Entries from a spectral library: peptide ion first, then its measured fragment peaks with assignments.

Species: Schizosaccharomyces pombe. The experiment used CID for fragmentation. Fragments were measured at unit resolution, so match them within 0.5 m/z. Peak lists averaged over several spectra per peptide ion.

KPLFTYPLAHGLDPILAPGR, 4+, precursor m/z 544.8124
#1 924.50; 7.6 <b(17)^2+>
#2 889.30; 21.8 <b(16)^2+>
#3 834.40; 7.0
#4 833.80; 49.1
#5 832.40; 100.0 <b(15)^2+>
#6 827.70; 3.4
#7 777.10; 3.7
#8 776.50; 34.8
#9 775.90; 66.3 <b(14)^2+>
#10 728.60; 4.0
#11 727.50; 31.1 <b(13)^2+>
#12 713.60; 5.1
#13 711.40; 4.0
#14 695.40; 3.8
#15 688.20; 4.0
#16 670.00; 3.5 <b(12)^2+>
#17 650.50; 4.5
#18 639.90; 3.5
#19 637.20; 4.4
#20 631.60; 3.6
#21 617.10; 17.6 <b(17)^3+>
#22 613.70; 5.2
#23 594.30; 4.8
#24 593.40; 23.2 <b(16)^3+>
#25 584.90; 3.3 <b(10)^2+>
#26 564.20; 3.6
#27 555.70; 11.8 <b(15)^3+>
#28 536.90; 6.2
#29 535.90; 29.1
#30 534.30; 3.8
#31 533.80; 9.3
#32 532.60; 12.6
#33 530.40; 6.3
#34 529.50; 10.4
#35 528.30; 5.7
#36 527.30; 23.9
#37 526.30; 27.6
#38 524.30; 10.9
#39 522.40; 7.2
#40 518.60; 5.1
#41 517.90; 6.5
#42 516.40; 6.1
#43 514.50; 9.9
#44 513.30; 67.8 <y(5)>
#45 510.30; 5.0
#46 509.60; 15.5
#47 508.60; 6.8
#48 504.00; 4.1
#49 502.40; 4.1
#50 501.20; 4.8
#51 500.30; 6.1
#52 499.10; 6.9
#53 497.30; 3.8
#54 492.40; 5.5
#55 490.90; 5.2
#56 487.20; 6.0
#57 401.20; 3.4 <y(4) 13C>
#58 400.30; 25.8 <y(4)>
#59 357.80; 4.3
#60 357.20; 4.1
#61 330.20; 3.4
#62 329.20; 25.2 <y(3)>
#63 257.20; 6.3
#64 185.20; 3.6
Probability correct: 99%

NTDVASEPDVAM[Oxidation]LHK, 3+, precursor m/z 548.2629
#1 944.50; 3.1
#2 926.50; 6.5 <y(8)>
#3 911.40; 3.0
#4 817.40; 5.5
#5 769.90; 8.2
#6 764.70; 3.1
#7 731.30; 2.7
#8 714.60; 100.0 <y(13)^2+ or y(6)>
#9 708.50; 3.3
#10 707.40; 3.6
#11 705.60; 4.1
#12 699.20; 6.3
#13 685.30; 5.7
#14 682.50; 3.2
#15 681.20; 2.9
#16 657.00; 32.6 <y(12)^2+>
#17 654.50; 2.8
#18 647.90; 9.0 <y(12)-H2O^2+>
#19 615.10; 4.3
#20 607.40; 68.5 <y(11)^2+>
#21 598.60; 5.4
#22 572.40; 4.9
#23 571.80; 21.2 <y(10)^2+>
#24 542.30; 3.3
#25 539.90; 14.7
#26 538.70; 27.5
#27 536.40; 28.8
#28 533.30; 5.4
#29 531.00; 4.2
#30 530.30; 17.6
#31 529.10; 7.2
#32 528.40; 4.3
#33 527.50; 39.2
#34 525.80; 10.4
#35 523.60; 3.9
#36 522.00; 5.5
#37 521.10; 13.0
#38 520.50; 13.3
#39 518.90; 5.9
#40 516.40; 3.6
#41 515.70; 3.2
#42 513.70; 8.7
#43 512.40; 19.0
#44 510.20; 3.3
#45 507.30; 3.1
#46 506.80; 3.3
#47 504.30; 7.3
#48 502.30; 3.2
#49 501.20; 3.1 <b(5)>
#50 484.30; 2.8
#51 483.30; 3.8 <b(5)-H2O>
#52 464.40; 4.5
#53 463.80; 20.3 <y(8)^2+>
#54 459.30; 3.2
#55 454.80; 3.3
#56 430.30; 6.3 <b(4)>
#57 423.00; 3.1
#58 412.20; 4.0 <b(4)-H2O>
#59 387.20; 4.1
#60 385.30; 3.3
#61 357.90; 4.8
#62 331.10; 3.8 <b(3)>
#63 313.20; 4.3 <b(3)-H2O>
#64 216.10; 9.0 <b(2)>
Probability correct: 99%